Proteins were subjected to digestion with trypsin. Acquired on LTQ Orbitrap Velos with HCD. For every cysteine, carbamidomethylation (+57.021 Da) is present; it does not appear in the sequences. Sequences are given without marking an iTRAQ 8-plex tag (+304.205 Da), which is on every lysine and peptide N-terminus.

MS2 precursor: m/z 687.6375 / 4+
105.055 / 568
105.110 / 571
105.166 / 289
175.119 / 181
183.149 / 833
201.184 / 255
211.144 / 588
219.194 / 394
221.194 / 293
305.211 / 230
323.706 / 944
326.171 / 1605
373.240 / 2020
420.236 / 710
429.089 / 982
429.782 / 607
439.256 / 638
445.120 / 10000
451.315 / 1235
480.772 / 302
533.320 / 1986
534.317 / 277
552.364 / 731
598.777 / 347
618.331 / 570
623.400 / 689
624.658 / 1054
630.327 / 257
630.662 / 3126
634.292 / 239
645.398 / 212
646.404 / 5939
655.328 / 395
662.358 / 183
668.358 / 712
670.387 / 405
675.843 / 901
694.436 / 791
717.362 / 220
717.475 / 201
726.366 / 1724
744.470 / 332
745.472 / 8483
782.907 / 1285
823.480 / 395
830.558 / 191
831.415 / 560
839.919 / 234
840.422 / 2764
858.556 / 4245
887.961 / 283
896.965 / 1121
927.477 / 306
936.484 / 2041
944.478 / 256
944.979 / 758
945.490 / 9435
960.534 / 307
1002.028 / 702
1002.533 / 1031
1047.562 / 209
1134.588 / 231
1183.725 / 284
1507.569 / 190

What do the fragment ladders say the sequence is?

The 4+ precursor at m/z 687.6375 corresponds to a neutral mass of 2746.521 Da.

y ions read from the C-terminal end; the starting point is water plus a proton (19.018):
y1 451.315: +432.297 = K(+304.21)
y2 552.364: +101.049 = T
y3 623.400: +71.036 = A
y4 694.436: +71.036 = A
y5 823.480: +129.044 = E
y6 960.534: +137.054 = H
y7 1047.562: +87.028 = S
y8 1134.588: +87.026 = S
Interval from the last y ion to the full peptide (MH+): 1612.94 = an open gap

From the N-terminus, the b series, with one proton (1.007) as its origin:
b1 420.236: +419.229 = D with the terminal +304.21
b2 533.320: +113.084 = L/I
b3 646.404: +113.084 = L/I
b4 745.472: +99.068 = V
b5 858.556: +113.084 = L/I
b 1183.725: +325.169 = an open gap

From b 1183.725, y 1134.588 and the neutral mass: 430.22 = an open gap

Combined: DLLVL[325.169 Da][430.22 Da]SSHEAATK. These steps give only the mass of each gap. L stands for leucine or isoleucine, which have the same mass.

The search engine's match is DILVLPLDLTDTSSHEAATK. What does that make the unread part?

The gap of 325.169 is PLD, calculated 325.164.
The gap of 430.22 is LTDT, calculated 430.206.
Its calculated mass is 2746.521 Da, and the precursor gives 2746.521.

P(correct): 0.99
Peaks accounted for:
| m/z | ion |
|---|---|
| 451.315 | y1 |
| 552.364 | y2 |
| 623.400 | y3 |
| 694.436 | y4 |
| 823.480 | y5 |
| 960.534 | y6 |
| 480.772 | y6++ |
| 1047.562 | y7 |
| 1134.588 | y8 |
| 618.331 | y9++ |
| 675.843 | y10++ |
| 726.366 | y11++ |
| 782.907 | y12++ |
| 840.422 | y13++ |
| 896.965 | y14++ |
| 945.490 | y15++ |
| 630.662 | y15+++ |
| 1002.028 | y16++ |
| 668.358 | y16+++ |
| 420.236 | b1 |
| 533.320 | b2 |
| 646.404 | b3 |
| 745.472 | b4 |
| 858.556 | b5 |
| 1183.725 | b8 |
| 717.362 | y11-H2O++ |
| 831.415 | y13-H2O++ |
| 887.961 | y14-H2O++ |
| 936.484 | y15-H2O++ |
| 717.475 | a4 |
| 830.558 | a5 |
| 183.149 | internal-LP-CO |
| 211.144 | internal-LP |
| 326.171 | internal-PLD |
| 439.256 | internal-LPLD |
| 655.328 | internal-PLDLTD |
| 305.211 | tag ion |
| 534.317 | b2 M+1 |
| 1002.533 | y16++ M+1 |